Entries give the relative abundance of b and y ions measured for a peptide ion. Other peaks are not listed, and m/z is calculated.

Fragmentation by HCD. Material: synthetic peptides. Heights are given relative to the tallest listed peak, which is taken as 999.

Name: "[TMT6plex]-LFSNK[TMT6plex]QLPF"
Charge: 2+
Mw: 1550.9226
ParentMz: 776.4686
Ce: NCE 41
peakList:
  - [263.14, 410, "y(2)"]
  - [343.25, 559, "b(1)"]
  - [376.22, 30, "y(3)"]
  - [490.32, 310, "b(2)"]
  - [524.83, 440, "b(5)²⁺"]
  - [577.35, 180, "b(3)"]
  - [588.86, 999, "b(6)²⁺"]
  - [645.40, 230, "b(7)²⁺"]
  - [691.40, 210, "b(4)"]
  - [861.54, 50, "y(5)"]
  - [975.58, 60, "y(6)"]
  - [1048.66, 90, "b(5)"]
  - [1062.61, 60, "y(7)"]
  - [1176.71, 120, "b(6)"]
  - [1209.68, 50, "y(8)"]

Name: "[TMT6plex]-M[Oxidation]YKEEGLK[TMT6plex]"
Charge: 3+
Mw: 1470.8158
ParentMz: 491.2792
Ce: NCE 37
peakList:
  - [245.18, 40, "y(2)²⁺"]
  - [334.69, 20, "b(3)²⁺"]
  - [376.28, 999, "y(1)"]
  - [377.21, 240, "b(1)"]
  - [399.21, 70, "b(4)²⁺"]
  - [463.73, 40, "b(5)²⁺"]
  - [466.78, 30, "y(6)²⁺"]
  - [489.36, 250, "y(2)"]
  - [540.27, 230, "b(2)"]
  - [546.38, 789, "y(3)"]
  - [668.36, 40, "b(3)"]
  - [675.42, 300, "y(4)"]
  - [804.47, 110, "y(5)"]

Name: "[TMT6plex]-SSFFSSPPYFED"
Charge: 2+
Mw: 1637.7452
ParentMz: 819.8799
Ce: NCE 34
peakList:
  - [134.04, 50, "y(1)"]
  - [263.09, 60, "y(2)"]
  - [317.20, 50, "b(1)"]
  - [404.23, 80, "b(2)"]
  - [410.16, 90, "y(3)"]
  - [551.30, 270, "b(3)"]
  - [670.27, 100, "y(5)"]
  - [698.37, 290, "b(4)"]
  - [767.32, 669, "y(6)"]
  - [785.40, 480, "b(5)"]
  - [872.44, 999, "b(6)"]
  - [969.49, 20, "b(7)"]
  - [1066.54, 10, "b(8)"]
  - [1229.60, 180, "b(9)"]
  - [1376.67, 20, "b(10)"]

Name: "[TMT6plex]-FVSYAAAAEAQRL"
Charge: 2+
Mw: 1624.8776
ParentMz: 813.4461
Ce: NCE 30
peakList:
  - [288.20, 60, "y(2)"]
  - [377.24, 999, "b(1)"]
  - [416.26, 50, "y(3)"]
  - [476.31, 689, "b(2)"]
  - [487.30, 490, "y(4)"]
  - [563.34, 320, "b(3)"]
  - [616.34, 50, "y(5)"]
  - [687.38, 80, "y(6)"]
  - [726.40, 190, "b(4)"]
  - [747.90, 50, "b(12)²⁺"]
  - [758.42, 549, "y(7)"]
  - [797.44, 280, "b(5)"]
  - [829.45, 170, "y(8)"]
  - [868.48, 190, "b(6)"]
  - [900.49, 200, "y(9)"]
  - [939.51, 120, "b(7)"]
  - [1010.55, 100, "b(8)"]
  - [1063.55, 90, "y(10)"]
  - [1139.59, 110, "b(9)"]
  - [1150.59, 190, "y(11)"]
  - [1210.63, 30, "b(10)"]
  - [1249.65, 110, "y(12)"]

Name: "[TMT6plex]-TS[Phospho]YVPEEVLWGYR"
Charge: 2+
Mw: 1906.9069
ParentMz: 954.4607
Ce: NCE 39
peakList:
  - [175.12, 490, "y(1)"]
  - [331.22, 599, "b(1)"]
  - [338.18, 90, "y(2)"]
  - [395.20, 240, "y(3)"]
  - [498.22, 110, "b(2)"]
  - [661.28, 60, "b(3)"]
  - [694.37, 130, "y(5)"]
  - [760.35, 410, "b(4)"]
  - [793.44, 300, "y(6)"]
  - [922.48, 230, "y(7)"]
  - [1051.52, 50, "y(8)"]
  - [1115.49, 70, "b(7)"]
  - [1148.57, 999, "y(9)"]
  - [1247.64, 210, "y(10)"]
  - [1410.71, 160, "y(11)"]

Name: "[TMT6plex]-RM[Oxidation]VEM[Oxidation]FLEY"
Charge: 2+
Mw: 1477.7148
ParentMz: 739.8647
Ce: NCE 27
peakList:
  - [182.08, 119, "y(1)"]
  - [311.12, 75, "y(2)"]
  - [381.21, 75, "b(4)²⁺"]
  - [386.27, 45, "b(1)"]
  - [424.21, 30, "y(3)"]
  - [454.73, 104, "b(5)²⁺"]
  - [528.26, 298, "b(6)²⁺"]
  - [584.81, 477, "b(7)²⁺"]
  - [632.38, 30, "b(3)"]
  - [649.33, 999, "b(8)²⁺"]
  - [718.31, 15, "y(5)"]
  - [761.42, 75, "b(4)"]
  - [908.45, 30, "b(5)"]
  - [1055.52, 60, "b(6)"]
  - [1168.61, 75, "b(7)"]
  - [1297.65, 30, "b(8)"]

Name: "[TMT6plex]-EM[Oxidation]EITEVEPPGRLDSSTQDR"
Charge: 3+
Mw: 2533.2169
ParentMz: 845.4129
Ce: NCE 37
peakList:
  - [175.12, 290, "y(1)"]
  - [290.15, 10, "y(2)"]
  - [359.21, 100, "b(1)"]
  - [418.20, 10, "y(3)"]
  - [506.25, 20, "b(2)"]
  - [606.28, 20, "y(5)"]
  - [616.30, 20, "y(11)²⁺"]
  - [635.29, 50, "b(3)"]
  - [664.83, 999, "y(12)²⁺"]
  - [693.32, 220, "y(6)"]
  - [748.37, 40, "b(4)"]
  - [778.89, 70, "y(14)²⁺"]
  - [808.34, 30, "y(7)"]
  - [843.41, 30, "y(15)²⁺"]
  - [849.42, 30, "b(5)"]
  - [893.93, 40, "y(16)²⁺"]
  - [921.43, 70, "y(8)"]
  - [950.47, 40, "y(17)²⁺"]
  - [978.47, 70, "b(6)"]
  - [1015.00, 30, "y(18)²⁺"]
  - [1077.53, 30, "y(9)"]
  - [1180.56, 20, "b(19)²⁺"]
  - [1206.58, 50, "b(8)"]
  - [1328.66, 10, "y(12)"]

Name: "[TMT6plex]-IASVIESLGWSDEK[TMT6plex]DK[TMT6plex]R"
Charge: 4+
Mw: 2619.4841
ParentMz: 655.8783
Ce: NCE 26
peakList:
  - [175.12, 60, "y(1)"]
  - [266.69, 749, "y(2)²⁺"]
  - [335.56, 50, "y(4)³⁺"]
  - [343.25, 90, "b(1)"]
  - [378.57, 649, "y(5)³⁺"]
  - [501.32, 40, "b(3)"]
  - [507.95, 70, "y(8)³⁺"]
  - [526.96, 60, "y(9)³⁺"]
  - [564.65, 120, "y(10)³⁺"]
  - [593.66, 320, "y(11)³⁺"]
  - [600.39, 450, "b(4)"]
  - [636.68, 130, "y(12)³⁺"]
  - [668.39, 220, "y(7)²⁺"]
  - [674.37, 140, "y(13)³⁺"]
  - [713.48, 220, "b(5)"]
  - [760.09, 150, "y(16)³⁺"]
  - [761.42, 290, "y(8)²⁺"]
  - [789.94, 999, "y(9)²⁺"]
  - [816.13, 110, "b(16)³⁺"]
  - [842.52, 190, "b(6)"]
  - [846.48, 240, "y(10)²⁺"]
  - [889.99, 270, "y(11)²⁺"]
  - [929.55, 150, "b(7)"]
  - [954.52, 240, "y(12)²⁺"]
  - [1045.06, 589, "b(15)²⁺"]
  - [1099.66, 70, "b(9)"]
  - [1487.79, 80, "b(12)"]

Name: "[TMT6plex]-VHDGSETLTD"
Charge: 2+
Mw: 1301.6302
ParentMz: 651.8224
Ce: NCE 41
peakList:
  - [134.04, 100, "y(1)"]
  - [235.09, 599, "y(2)"]
  - [329.24, 642, "b(1)"]
  - [363.19, 985, "b(5)²⁺"]
  - [427.71, 699, "b(6)²⁺"]
  - [466.30, 742, "b(2)"]
  - [478.24, 285, "b(7)²⁺"]
  - [581.32, 999, "b(3)"]
  - [638.35, 628, "b(4)"]
  - [725.38, 671, "b(5)"]
  - [854.42, 757, "b(6)"]
  - [955.47, 285, "b(7)"]